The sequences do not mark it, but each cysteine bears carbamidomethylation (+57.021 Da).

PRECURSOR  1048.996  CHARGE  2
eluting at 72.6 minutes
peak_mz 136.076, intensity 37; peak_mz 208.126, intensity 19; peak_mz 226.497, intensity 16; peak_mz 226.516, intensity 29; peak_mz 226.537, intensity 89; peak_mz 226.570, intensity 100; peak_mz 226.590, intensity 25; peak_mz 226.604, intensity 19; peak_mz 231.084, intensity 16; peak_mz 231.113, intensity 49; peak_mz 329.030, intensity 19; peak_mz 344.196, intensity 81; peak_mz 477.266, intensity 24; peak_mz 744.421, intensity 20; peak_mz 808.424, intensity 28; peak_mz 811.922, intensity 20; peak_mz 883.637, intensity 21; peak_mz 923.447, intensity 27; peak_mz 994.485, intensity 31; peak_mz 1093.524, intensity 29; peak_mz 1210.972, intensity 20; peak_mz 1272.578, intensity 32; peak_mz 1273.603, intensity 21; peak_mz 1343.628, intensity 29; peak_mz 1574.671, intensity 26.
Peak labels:
136.076: immonium Y
231.113: b2-H2O
344.196: b3-H2O
477.266: y5
744.421: y8-CH4SO
808.424: y8
923.447: y9
994.485: y10
1272.578: y12
1343.628: y13
Top hit: FTLYTQADYADAM[+15.9949]LSATAK (90%)
Mods: oxidation on M13 | Monoisotopic mass: 2095.9772 Da | Cleavages seen: 6 of 18 | Protein match: Uncharacterized protein (SAMN02745226_00382, A0A1M7S047) | Protein positions: 341-359 | Protein's organism: Fervidobacterium gondwanense | Neutral mass: 2095.977 Da | Stretches of unproven order: F1-Q6, D8-Y9, A12-L14, S15-K19

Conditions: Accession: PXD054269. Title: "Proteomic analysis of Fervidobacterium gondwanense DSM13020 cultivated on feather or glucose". The sample derives from Fervidobacterium gondwanense DSM 13020. The enzyme used for digestion was trypsin. Data were collected on Orbitrap Exploris 480.